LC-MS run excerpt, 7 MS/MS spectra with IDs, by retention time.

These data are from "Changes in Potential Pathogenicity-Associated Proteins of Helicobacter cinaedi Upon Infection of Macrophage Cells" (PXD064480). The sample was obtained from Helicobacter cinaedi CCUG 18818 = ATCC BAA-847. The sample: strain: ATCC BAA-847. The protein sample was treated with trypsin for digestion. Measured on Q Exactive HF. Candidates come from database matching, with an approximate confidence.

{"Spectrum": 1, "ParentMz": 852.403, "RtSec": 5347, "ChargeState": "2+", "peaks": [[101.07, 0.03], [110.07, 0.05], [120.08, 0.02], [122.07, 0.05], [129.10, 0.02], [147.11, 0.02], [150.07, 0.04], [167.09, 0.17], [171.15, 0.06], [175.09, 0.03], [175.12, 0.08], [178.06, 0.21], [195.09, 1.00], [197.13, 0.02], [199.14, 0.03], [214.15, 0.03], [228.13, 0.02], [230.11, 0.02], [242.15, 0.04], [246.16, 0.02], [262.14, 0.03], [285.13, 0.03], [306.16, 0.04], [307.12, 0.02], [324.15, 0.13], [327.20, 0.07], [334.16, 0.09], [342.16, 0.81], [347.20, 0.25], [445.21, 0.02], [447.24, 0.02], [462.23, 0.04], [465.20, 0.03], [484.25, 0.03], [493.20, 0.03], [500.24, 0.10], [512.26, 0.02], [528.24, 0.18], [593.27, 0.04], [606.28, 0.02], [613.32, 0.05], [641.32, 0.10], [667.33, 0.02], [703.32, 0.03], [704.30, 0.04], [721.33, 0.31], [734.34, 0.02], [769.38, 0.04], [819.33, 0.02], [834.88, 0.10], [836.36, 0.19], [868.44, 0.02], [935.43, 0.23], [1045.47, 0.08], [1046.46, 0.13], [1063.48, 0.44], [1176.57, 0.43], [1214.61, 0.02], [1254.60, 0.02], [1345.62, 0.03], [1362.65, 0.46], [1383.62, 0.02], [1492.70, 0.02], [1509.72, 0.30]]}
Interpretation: GHFWIQVDQMDTAR
Est. probability: 0.99
Competing matches: -
Matched peaks: 195.09 [b2], 342.16 [b3], 1362.65 [y11], 1063.48 [y9], 1176.57 [y10], 721.33 [y6], 1509.72 [y12], 347.20 [y3], 935.43 [y8], 836.36 [y7], 528.24 [b4], 167.09 [a2], 324.15 [b3-H2O], 1046.46 [y9-NH3], 641.32 [b5], 500.24 [a4], 334.16 [int(FW)], 1045.47 [y9-H2O], 175.12 [y1], 110.07 [imm H], 613.32 [a5], 242.15 [int(IQ)], 769.38 [b6], 462.23 [y4], 704.30 [y6-NH3], 306.16 [int(FW-CO)], 593.27 [y5], 285.13 [int(HF)], 101.07 [imm Q], 1345.62 [y11-NH3], 703.32 [y6-H2O], 214.15 [int(IQ-CO)], 120.08 [imm F], 246.16 [y2], 447.24 [int(FWI)], 819.33 [y7-NH3], 228.13 [int(QV)], 868.44 [b7], 445.21 [y4-NH3]

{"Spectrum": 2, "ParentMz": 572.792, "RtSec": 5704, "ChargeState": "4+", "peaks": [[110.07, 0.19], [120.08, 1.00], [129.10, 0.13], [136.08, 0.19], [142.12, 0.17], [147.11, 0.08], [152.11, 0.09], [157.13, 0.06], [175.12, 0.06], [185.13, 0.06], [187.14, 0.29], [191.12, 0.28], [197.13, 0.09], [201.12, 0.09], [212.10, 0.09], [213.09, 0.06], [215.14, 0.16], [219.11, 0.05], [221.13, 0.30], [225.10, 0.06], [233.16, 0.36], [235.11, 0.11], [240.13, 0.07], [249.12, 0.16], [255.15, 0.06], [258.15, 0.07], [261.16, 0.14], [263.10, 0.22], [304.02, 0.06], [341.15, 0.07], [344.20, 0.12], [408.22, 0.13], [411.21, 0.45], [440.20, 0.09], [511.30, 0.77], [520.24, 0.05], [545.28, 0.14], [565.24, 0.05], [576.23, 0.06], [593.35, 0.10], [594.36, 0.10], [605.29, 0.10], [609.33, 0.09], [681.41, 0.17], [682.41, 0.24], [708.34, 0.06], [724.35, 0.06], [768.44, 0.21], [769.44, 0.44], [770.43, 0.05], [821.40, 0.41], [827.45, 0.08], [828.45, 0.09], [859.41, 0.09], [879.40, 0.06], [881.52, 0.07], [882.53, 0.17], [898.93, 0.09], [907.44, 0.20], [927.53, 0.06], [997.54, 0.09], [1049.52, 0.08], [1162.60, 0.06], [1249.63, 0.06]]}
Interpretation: LTFLPNESHSLNLNYHFNK
Est. probability: 0.99
Competing matches: -
Matched peaks: 120.08 [imm F], 187.14 [a2], 907.44 [y15(2+)], 110.07 [imm H], 136.08 [imm Y], 215.14 [b2], 261.16 [y2], 545.28 [y4], 408.22 [y3], 129.10 [y1-H2O], 344.20 [b3-H2O], 605.29 [y15(3+)], 898.93 [y15-NH3(2+)], 197.13 [b2-H2O], 147.11 [y1], 1049.52 [y8], 341.15 [int(PNE)], 1249.63 [y10], 1162.60 [y9], 708.34 [y5]
Probably mixed in: FDLSGIPAAPR, 2+, precursor 572.31. Ions: 175.12 [y1], 263.10 [b2], 511.30 [y5], 520.24 [b5], 681.41 [y7], 768.44 [y8], 881.52 [y9]

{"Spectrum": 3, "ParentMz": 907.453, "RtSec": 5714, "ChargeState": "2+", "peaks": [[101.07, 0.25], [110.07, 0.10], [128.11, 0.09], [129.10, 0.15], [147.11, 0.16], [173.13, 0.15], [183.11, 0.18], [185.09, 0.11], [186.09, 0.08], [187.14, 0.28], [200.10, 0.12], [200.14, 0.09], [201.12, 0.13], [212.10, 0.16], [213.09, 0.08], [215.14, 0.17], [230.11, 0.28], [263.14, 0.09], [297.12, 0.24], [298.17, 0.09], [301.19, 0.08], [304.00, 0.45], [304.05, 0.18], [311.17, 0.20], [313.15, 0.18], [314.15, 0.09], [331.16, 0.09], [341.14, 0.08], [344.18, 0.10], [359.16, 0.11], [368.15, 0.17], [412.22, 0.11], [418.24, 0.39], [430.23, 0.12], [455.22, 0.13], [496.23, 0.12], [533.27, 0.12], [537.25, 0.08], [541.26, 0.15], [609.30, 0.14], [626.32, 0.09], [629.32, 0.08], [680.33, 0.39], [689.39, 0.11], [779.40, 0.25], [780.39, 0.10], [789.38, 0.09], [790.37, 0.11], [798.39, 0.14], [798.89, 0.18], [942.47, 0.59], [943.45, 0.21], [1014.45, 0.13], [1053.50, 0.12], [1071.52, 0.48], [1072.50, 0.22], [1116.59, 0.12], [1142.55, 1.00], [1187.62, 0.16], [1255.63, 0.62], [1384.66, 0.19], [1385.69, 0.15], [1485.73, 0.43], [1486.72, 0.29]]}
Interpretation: VTQTELAEYVFDRDK
Est. probability: 0.99
Competing matches: -
Matched peaks: 1142.55 [y9], 1255.63 [y10], 942.47 [y7], 1071.52 [y8], 1485.73 [y12], 680.33 [y5], 418.24 [y3], 230.11 [int(TQ)], 779.40 [y6], 101.07 [imm Q], 311.17 [b3-H2O], 1384.66 [y11], 313.15 [int(TQT-H2O)], 798.89 [y13-NH3(2+)], 183.11 [b2-H2O], 212.10 [int(TQ-H2O)], 147.11 [y1], 173.13 [a2], 129.10 [y1-H2O], 541.26 [b5-H2O], 798.39 [y13-H2O(2+)], 201.12 [b2], 533.27 [y4], 1053.50 [y8-H2O], 430.23 [b4], 412.22 [b4-H2O], 331.16 [int(TQT)], 263.14 [int(YV)], 301.19 [a3]

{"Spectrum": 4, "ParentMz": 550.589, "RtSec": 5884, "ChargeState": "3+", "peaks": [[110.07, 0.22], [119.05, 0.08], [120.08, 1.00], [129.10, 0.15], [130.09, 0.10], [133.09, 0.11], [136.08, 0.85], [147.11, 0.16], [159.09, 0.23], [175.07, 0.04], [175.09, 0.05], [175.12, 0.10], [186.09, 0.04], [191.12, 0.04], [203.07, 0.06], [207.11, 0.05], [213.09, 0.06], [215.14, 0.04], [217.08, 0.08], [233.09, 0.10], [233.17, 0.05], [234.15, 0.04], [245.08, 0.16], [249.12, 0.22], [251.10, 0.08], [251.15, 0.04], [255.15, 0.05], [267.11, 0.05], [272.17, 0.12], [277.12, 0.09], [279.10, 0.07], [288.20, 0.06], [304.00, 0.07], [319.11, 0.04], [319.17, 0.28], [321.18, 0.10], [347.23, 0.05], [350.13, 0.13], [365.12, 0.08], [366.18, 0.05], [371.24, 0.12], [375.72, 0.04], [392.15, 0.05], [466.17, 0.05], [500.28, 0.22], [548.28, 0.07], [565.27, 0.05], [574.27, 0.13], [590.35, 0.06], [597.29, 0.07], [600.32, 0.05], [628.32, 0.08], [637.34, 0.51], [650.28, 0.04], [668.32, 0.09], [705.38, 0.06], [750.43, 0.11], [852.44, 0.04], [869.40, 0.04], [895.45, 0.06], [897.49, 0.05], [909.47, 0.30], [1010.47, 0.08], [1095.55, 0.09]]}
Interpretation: YDEFWGFDKDSIK
Est. probability: 0.99
Competing matches: -
Matched peaks: 120.08 [imm F], 136.08 [imm Y], 909.47 [y8], 159.09 [imm W], 249.12 [int(EF-CO)], 147.11 [y1], 245.08 [int(DE)], 129.10 [y1-H2O], 130.09 [y1-NH3], 277.12 [int(EF)], 1095.55 [y9], 251.10 [a2], 217.08 [int(DE-CO)], 279.10 [b2], 548.28 [y9(2+)], 590.35 [y5], 203.07 [int(DS)], 705.38 [y6], 347.23 [y3], 392.15 [int(DEF)], 852.44 [y7], 175.07 [int(DS-CO)]

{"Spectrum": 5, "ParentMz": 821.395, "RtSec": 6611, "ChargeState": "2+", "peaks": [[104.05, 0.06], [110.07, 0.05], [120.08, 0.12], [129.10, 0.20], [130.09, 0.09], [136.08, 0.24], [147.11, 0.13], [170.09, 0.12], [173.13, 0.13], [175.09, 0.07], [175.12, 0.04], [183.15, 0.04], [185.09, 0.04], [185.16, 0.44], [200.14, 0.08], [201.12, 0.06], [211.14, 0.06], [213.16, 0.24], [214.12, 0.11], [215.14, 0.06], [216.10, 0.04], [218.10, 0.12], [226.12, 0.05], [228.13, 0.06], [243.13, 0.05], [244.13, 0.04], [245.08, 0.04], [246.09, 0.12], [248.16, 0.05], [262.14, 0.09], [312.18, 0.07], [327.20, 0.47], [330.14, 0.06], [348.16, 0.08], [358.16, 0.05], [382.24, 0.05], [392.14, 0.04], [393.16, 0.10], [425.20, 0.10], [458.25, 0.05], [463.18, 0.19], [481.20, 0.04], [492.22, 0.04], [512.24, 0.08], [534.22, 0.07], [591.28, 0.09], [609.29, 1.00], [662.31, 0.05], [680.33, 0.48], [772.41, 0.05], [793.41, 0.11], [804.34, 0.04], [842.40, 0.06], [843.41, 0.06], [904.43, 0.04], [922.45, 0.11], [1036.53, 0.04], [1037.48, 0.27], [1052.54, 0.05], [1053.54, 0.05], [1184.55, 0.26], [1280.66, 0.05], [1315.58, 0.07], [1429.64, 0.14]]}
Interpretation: IVNMFDEIAPSYDK
Est. probability: 0.99
Competing matches: -
Matched peaks: 609.29 [y5], 680.33 [y6], 327.20 [b3], 185.16 [a2], 1037.48 [y9], 1184.55 [y10], 136.08 [imm Y], 213.16 [b2], 129.10 [y1-H2O], 463.18 [int(PSYD)], 1429.64 [y12], 147.11 [y1], 120.08 [imm F], 218.10 [int(NM-CO)], 246.09 [int(NM)], 922.45 [y8], 793.41 [y7], 214.12 [int(VN)], 425.20 [y3], 393.16 [int(NMF)], 262.14 [y2], 130.09 [y1-NH3], 591.28 [y5-H2O], 512.24 [y4], 348.16 [int(PSY)], 1315.58 [y11], 104.05 [imm M], 215.14 [int(EI-CO)], 330.14 [int(PSY-H2O)], 243.13 [int(EI)], 358.16 [int(DEI)], 458.25 [b4], 662.31 [y6-H2O], 392.14 [int(FDE)], 245.08 [int(DE)], 244.13 [y2-H2O], 185.09 [int(PS)]

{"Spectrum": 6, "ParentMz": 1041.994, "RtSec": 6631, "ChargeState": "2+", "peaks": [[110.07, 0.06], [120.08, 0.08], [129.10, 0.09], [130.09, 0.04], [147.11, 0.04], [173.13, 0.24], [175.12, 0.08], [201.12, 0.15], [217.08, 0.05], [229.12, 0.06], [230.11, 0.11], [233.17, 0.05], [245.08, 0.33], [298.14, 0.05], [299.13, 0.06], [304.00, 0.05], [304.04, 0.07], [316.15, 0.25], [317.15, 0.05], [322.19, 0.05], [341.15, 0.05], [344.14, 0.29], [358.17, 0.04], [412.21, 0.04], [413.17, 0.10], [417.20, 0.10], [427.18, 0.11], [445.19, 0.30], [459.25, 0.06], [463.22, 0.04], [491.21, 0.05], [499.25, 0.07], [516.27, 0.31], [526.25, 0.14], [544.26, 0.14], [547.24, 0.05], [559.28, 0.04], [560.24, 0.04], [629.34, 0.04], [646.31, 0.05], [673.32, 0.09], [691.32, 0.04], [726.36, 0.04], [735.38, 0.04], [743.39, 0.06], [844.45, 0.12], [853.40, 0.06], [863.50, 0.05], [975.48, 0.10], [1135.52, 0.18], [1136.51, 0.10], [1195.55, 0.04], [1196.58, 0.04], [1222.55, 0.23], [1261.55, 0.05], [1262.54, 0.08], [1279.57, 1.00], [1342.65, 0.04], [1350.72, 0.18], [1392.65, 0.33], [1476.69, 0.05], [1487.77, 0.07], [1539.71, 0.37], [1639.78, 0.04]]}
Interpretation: SIDEVFIGSC(+57.02)MTNIGHFR
Est. probability: 0.99
Competing matches: -
Matched peaks: 1279.57 [y11], 1539.71 [y13], 245.08 [int(DE)], 1392.65 [y12], 516.27 [y4], 445.19 [b4], 344.14 [int(DEV)], 316.15 [b3], 173.13 [a2], 1222.55 [y10], 1135.52 [y9], 201.12 [b2], 544.26 [b5], 526.25 [b5-H2O], 844.45 [y7], 427.18 [b4-H2O], 975.48 [y8], 417.20 [a4], 673.32 [b6-H2O], 175.12 [y1], 1262.54 [y11-NH3], 120.08 [imm F], 499.25 [y4-NH3], 743.39 [y6], 229.12 [int(ID)], 110.07 [imm H], 459.25 [y3], 491.21 [int(DEVF)], 1261.55 [y11-H2O], 298.14 [b3-H2O], 322.19 [y2], 217.08 [int(DE-CO)], 691.32 [b6], 629.34 [y5], 726.36 [y6-NH3]

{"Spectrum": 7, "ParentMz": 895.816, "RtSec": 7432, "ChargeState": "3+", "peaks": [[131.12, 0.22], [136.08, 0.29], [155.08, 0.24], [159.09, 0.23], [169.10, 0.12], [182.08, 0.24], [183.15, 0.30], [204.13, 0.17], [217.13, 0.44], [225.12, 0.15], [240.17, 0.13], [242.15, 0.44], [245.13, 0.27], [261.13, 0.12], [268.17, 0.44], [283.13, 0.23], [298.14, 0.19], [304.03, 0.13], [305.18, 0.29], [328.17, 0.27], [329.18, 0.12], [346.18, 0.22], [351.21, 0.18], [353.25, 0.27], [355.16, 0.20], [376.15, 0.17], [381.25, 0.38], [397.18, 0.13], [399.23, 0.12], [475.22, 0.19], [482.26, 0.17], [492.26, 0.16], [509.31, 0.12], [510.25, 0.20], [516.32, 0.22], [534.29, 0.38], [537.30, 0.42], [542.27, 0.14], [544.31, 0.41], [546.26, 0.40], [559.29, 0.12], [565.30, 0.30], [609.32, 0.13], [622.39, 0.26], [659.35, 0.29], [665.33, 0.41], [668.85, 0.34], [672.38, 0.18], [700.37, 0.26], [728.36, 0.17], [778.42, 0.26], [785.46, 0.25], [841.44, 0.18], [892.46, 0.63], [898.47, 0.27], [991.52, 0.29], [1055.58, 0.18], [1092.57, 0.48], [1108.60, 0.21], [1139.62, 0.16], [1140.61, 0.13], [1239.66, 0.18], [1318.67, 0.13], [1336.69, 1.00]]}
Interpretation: LQPGLIYPAEGPIPFTVNLMTQTGK
Est. probability: 0.99
Competing matches: -
Matched peaks: 1336.69 [y12], 892.46 [y8], 1092.57 [y10], 268.17 [int(PGL)], 242.15 [b2], 544.31 [int(PGLIY)], 665.33 [y6], 534.29 [y5], 381.25 [int(PGLI)], 668.85 [y12(2+)], 565.30 [int(PAEGPI)], 136.08 [imm Y], 991.52 [y9], 305.18 [y3], 328.17 [int(PFT-H2O)], 622.39 [b6], 778.42 [y7], 785.46 [b7], 346.18 [int(PFT)], 355.16 [int(PAEG)], 298.14 [int(PAE)], 672.38 [int(PFTVNL)], 1239.66 [y11], 204.13 [y2], 1139.62 [b11], 225.12 [b2-NH3], 1318.67 [y12-H2O], 509.31 [b5], 559.29 [int(PFTVN)]